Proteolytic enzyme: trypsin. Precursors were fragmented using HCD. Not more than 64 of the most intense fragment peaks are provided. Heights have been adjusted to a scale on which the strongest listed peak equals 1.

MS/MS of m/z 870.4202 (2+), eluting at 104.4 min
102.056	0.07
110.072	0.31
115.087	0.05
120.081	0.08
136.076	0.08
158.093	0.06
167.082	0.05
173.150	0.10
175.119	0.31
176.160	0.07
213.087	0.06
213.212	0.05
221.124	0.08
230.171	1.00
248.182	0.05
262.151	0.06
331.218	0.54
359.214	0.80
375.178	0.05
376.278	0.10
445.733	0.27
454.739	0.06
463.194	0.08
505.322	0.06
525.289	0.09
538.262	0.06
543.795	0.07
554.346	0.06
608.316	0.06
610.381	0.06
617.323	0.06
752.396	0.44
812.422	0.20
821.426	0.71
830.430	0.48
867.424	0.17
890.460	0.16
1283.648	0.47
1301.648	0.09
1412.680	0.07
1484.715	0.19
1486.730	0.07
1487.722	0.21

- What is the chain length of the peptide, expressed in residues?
  Length: 12 residues.

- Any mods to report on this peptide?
  Yes. The peptide carries the following: a TMT 6/10/11-plex tag on the N-terminus and phosphorylation on S3.

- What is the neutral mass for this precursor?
  1738.826 Da = 2 × (m/z − 1.00728).

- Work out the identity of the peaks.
  230.171 cleaved tag, 359.214 b1, 821.426 precursor-H3PO4 2+, 331.218 a1, 1283.648 y11-H3PO4, 752.396 y6, 110.072 Imm-H, 175.119 y1, 445.733 b6-H3PO4 2+, 867.424 y7, 890.460 b6-H3PO4, 525.289 b3-H3PO4, 120.081 Imm-F, 102.056 Imm-E, 617.323 b9-H3PO4 2+, 538.262 y4, 262.151 y2, 158.093 y1-NH3

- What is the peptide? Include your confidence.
  (tmt)-EPS(ph)LHDLTEFSR (confidence 0.99)

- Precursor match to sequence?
  Theoretical m/z 870.4138; mass error +7.4 ppm.